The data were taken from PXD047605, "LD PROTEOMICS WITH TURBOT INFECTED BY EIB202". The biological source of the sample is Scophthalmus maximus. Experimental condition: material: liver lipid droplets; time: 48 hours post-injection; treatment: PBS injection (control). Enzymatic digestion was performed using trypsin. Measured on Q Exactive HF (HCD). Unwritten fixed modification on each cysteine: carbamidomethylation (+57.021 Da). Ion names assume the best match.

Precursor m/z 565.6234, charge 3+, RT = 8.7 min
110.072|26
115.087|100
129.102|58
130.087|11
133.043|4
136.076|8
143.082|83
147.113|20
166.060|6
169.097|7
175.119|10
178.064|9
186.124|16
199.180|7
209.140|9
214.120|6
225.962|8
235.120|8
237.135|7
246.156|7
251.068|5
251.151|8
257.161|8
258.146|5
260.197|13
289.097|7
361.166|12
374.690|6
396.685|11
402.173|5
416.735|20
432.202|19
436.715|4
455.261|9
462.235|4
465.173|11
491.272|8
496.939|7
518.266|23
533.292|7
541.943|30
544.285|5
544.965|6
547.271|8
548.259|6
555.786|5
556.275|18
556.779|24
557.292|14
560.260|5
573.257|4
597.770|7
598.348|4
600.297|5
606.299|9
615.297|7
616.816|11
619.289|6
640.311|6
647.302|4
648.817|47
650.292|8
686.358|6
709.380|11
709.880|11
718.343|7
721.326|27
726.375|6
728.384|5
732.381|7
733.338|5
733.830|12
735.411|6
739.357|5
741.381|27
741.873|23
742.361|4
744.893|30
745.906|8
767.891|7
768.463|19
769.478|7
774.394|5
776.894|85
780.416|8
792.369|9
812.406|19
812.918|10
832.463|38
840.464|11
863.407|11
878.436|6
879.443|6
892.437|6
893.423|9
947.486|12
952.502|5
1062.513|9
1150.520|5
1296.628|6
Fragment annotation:
147.113	y(1)
260.197	y(2)
735.411	y(6)
832.463	y(7)
416.735	y(7) 2+
947.486	y(8)
1062.513	y(9)
600.297	y(10) 2+
1296.628	y(11)
648.817	y(11) 2+
741.381	y(13) 2+
776.894	y(14) 2+
518.266	y(14) 3+
812.406	y(15) 2+
541.943	y(15) 3+
143.082	b(2)
214.120	b(3)
374.690	b(8) 2+
863.407	b(9)
432.202	b(9) 2+
597.770	b(12) 2+
718.343	b(14) 2+
129.102	y(1)-H2O
130.087	y(1)-NH3
768.463	y(7)-CH4SO
616.816	y(11)-CH4SO 2+
640.311	y(11)-NH3 2+
709.380	y(13)-CH4SO 2+
732.381	y(13)-H2O 2+
744.893	y(14)-CH4SO 2+
767.891	y(14)-H2O 2+
780.416	y(15)-CH4SO 2+
115.087	a(2)
186.124	a(3)
235.120	PH internal
257.161	AGK internal
465.173	PHDD internal
686.358	PSM[Oxidation]LQL internal
110.072	immonium H
709.880	y(13)-CH4SO 2+ M+1
Candidates, best first:
#1 AAAGKPHDDPSM[Oxidation]LQLK	high, 99%
Modified residues: oxidation on M12 | Chemical formula: C72H119N21O24S | Theoretical neutral mass: 1693.8458 Da | Precursor mass error: +1.5 ppm | Matched intensity: 64% | Cleavages seen: 12 of 15 | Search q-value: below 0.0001 | Neutral mass: 1693.848 Da